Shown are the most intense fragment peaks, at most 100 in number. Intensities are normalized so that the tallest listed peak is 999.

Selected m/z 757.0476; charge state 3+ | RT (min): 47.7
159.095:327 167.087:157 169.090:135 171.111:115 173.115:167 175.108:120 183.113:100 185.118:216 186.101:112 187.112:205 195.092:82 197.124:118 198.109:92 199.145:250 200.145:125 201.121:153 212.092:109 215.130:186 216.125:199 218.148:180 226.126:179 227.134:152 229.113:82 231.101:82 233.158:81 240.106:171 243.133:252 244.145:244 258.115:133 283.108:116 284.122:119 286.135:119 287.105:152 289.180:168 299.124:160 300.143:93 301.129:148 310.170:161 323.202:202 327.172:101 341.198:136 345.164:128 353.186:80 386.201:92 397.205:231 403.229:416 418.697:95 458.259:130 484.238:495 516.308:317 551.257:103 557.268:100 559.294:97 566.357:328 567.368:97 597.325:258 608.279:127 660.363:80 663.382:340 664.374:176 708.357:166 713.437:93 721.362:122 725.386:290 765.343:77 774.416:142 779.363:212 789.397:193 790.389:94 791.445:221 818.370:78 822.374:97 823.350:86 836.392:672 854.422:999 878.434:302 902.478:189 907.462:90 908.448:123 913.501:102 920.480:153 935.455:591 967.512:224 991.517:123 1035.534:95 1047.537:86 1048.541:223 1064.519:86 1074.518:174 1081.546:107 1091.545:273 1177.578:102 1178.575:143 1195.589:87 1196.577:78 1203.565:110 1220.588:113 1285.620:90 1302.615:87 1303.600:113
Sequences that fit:
1. SKELTTEID(cam)NNIEQISSYK, 0.90
Precursor mass error: +3.9 ppm | Intensity explained: 26% | Protein match: Keratin, type I cytoskeletal 10 (KRT10, P13645) | Residues: 344-362 | Taxon: Homo sapiens | Residues whose order the peaks leave open: K2-L4, Y18-K19
Labelled peaks:
- 310.17: y2
- 397.21: y3
- 484.24: y4
- 597.33: y5
- 725.39: y6
- 854.42: y7
- 967.51: y8
- 1081.55: y9
- 1195.59: y10
- 1091.55: y18^2+
- 458.26: b4
- 660.36: b6
- 789.40: b7
- 902.48: b8
- 1074.52: b9
- 1302.62: b11
- 708.36: b12^2+
- 1064.52: y9-17
- 1177.58: y10-18
- 1178.58: y10-17
- 386.20: b7-18^2+

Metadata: The specimen is from Mus musculus. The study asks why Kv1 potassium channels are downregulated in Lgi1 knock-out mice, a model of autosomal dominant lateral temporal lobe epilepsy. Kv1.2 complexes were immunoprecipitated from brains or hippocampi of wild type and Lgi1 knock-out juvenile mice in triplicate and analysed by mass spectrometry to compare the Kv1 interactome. Sample details: extract: anti-Kv1.2 immunoprecipitate (CHAPS-solubilised). Protease used: trypsin. MS used: Q Exactive.